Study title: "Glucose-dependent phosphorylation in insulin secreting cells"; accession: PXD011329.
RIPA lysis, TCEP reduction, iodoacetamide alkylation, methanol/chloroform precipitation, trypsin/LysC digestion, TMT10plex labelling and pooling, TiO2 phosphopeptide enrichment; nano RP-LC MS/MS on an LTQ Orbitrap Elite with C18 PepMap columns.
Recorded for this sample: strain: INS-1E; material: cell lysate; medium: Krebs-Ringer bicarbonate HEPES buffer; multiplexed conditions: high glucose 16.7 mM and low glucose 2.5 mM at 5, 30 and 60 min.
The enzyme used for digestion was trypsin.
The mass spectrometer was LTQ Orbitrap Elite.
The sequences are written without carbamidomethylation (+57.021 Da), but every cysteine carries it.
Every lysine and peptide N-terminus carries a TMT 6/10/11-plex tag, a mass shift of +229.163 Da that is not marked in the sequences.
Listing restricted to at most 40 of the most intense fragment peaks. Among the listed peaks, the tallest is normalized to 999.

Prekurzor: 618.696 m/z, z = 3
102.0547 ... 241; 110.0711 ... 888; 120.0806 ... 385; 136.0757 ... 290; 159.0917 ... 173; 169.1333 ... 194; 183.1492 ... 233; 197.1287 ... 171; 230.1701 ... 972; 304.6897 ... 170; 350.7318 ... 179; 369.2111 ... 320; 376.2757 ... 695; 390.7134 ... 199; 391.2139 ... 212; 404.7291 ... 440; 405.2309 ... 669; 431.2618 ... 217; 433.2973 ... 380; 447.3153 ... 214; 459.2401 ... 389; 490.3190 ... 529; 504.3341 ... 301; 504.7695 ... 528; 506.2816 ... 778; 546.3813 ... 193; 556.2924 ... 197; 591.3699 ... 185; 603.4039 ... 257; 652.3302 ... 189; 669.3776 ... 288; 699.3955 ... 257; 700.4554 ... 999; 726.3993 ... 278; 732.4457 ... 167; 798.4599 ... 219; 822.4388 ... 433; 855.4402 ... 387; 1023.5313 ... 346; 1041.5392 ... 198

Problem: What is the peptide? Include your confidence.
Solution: NDPIGEVSIPLNK
Conf.: 99%

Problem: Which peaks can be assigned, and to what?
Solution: y4 (700.4554); cleaved tag (230.1701); y1 (376.2757); y2 (490.3190); b2 (459.2401); b6 (855.4402); b8-H2O (1023.5313); b4 (669.3776); b5 (726.3993); y3 (603.4039); imm. E (102.0547); b8 (1041.5392); b3 (556.2924); y4^2 (350.7318)

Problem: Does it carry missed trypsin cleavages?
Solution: Zero missed sites.

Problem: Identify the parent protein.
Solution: Synaptotagmin-7 (Syt7, Q62747), residues 232 to 244.

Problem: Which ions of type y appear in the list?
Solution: y1, y2, y3 and y4.